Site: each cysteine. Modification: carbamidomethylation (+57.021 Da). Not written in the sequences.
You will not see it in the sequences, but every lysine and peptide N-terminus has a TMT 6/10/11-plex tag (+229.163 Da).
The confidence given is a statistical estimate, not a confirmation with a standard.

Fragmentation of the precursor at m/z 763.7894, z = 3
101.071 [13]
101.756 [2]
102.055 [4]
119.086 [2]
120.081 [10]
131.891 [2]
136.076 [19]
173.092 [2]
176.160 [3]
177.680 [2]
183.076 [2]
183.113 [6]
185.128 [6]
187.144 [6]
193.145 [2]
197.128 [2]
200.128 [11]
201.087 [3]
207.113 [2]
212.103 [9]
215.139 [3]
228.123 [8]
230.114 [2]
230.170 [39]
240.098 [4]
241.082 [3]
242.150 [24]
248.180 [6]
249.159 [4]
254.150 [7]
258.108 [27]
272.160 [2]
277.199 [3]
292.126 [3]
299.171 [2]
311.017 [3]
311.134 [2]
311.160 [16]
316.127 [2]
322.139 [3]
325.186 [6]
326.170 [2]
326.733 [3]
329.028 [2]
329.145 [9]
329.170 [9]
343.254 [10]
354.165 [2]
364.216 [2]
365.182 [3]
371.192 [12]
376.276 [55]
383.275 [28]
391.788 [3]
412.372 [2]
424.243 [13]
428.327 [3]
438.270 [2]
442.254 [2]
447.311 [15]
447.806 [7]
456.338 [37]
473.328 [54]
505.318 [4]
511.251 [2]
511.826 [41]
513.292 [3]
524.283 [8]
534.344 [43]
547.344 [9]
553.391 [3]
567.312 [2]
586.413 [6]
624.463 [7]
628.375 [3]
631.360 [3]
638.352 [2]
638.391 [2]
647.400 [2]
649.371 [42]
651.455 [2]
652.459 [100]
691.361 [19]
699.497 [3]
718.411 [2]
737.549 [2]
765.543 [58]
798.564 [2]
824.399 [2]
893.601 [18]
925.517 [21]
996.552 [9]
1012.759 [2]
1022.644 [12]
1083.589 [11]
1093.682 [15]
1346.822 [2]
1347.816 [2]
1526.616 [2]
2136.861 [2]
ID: LLPVLQEALSAYLDSAK, very strong
Formula: C100[13C]8H179N21[15N]2O30
Explained intensity: 65%
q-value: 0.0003
Protein match: Exopolyphosphatase PRUNE1 (Prune1, Q8BIW1)
Protein's organism: Mus musculus
Residues the ladder does not order: Y12-L13
Peak labels:
immonium Q	101.071
immonium E	102.055
immonium Y	136.076
internal EA-CO	173.092
internal EA-H2O	183.076
internal AL	185.128
internal PV	197.128
internal EA	201.087
internal QE-CO	230.114
tag ion	230.170
internal QE-H2O	240.098
internal LQ	242.150
internal ALS-H2O	254.150
internal QE	258.108
internal ALS	272.160
internal QEA-H2O	311.134
internal SAY	322.139
y4++	325.186
internal QEA	329.145
b1+	343.254
internal LQE	371.192
y1+	376.276
internal PVLQ	438.270
y2+	447.311
b2+	456.338
y3+	534.344
b3+	553.391
internal PVLQE	567.312
a4+	624.463
y4-H2O+	631.360
internal PVLQEA	638.352
y4+	649.371
b4+	652.459
a5+	737.549
b5+	765.543
b6+	893.601
y6+	925.517
y7+	996.552
b7+	1022.644
y8+	1083.589
b8+	1093.682
b11-H2O+	1346.822
b11-NH3+	1347.816

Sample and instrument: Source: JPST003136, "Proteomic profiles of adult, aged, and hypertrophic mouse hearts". Organism of origin: Mus musculus. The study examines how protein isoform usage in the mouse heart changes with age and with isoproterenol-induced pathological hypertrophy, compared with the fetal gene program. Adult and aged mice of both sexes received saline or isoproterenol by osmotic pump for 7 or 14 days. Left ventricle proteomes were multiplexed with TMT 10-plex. Sample conditions: strain: C57BL/6J; material: heart left ventricle. Digest: trypsin. Acquired on Q Exactive with HCD.